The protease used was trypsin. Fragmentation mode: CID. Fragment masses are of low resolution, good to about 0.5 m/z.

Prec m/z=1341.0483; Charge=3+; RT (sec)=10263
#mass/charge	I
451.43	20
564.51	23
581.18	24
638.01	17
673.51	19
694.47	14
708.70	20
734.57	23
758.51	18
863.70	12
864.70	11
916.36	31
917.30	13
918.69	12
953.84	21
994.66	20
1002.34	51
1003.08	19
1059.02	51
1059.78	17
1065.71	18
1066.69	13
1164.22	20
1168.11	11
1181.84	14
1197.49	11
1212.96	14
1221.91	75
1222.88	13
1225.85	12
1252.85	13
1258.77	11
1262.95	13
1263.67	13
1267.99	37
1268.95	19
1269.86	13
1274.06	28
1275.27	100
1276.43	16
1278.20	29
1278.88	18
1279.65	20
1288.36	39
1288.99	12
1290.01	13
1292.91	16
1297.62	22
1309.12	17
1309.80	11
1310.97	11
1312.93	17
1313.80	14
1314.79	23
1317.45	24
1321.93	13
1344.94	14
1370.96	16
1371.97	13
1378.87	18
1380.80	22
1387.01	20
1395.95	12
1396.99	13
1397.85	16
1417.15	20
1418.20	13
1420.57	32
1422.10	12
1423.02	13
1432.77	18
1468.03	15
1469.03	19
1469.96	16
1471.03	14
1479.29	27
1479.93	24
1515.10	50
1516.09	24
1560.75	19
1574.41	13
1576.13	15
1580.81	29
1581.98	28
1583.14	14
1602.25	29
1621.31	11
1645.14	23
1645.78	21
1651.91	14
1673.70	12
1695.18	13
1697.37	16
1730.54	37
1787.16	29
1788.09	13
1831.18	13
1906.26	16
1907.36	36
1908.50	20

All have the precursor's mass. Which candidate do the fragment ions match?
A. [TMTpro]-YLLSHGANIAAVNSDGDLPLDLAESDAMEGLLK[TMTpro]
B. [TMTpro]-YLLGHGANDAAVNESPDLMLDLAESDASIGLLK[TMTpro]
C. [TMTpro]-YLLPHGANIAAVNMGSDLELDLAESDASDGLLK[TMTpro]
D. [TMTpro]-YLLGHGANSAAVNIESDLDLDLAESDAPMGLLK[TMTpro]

Answer: A, [TMTpro]-YLLSHGANIAAVNSDGDLPLDLAESDAMEGLLK[TMTpro].

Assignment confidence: 0.99
Peak labels: b17^2 at 1002.34, b18^2 at 1059.02, y9 at 1267.99, b15^2 at 916.36, y12 at 1580.81, y12 13C at 1581.98, y4 at 734.57, y2 at 564.51, y15^2 at 953.84, b11^2 at 708.70, y6 at 994.66, y1 at 451.43, y9 13C at 1268.95, y10-H2O at 1378.87, y7 at 1065.71, b11-H2O at 1397.85, y15 at 1906.26, y11 at 1468.03, b3 at 694.47, b10 at 1344.94, y10 at 1396.99, b15 at 1831.18, y7 13C at 1066.69, y5 at 863.70, b5 at 918.69, y20^2 at 1197.49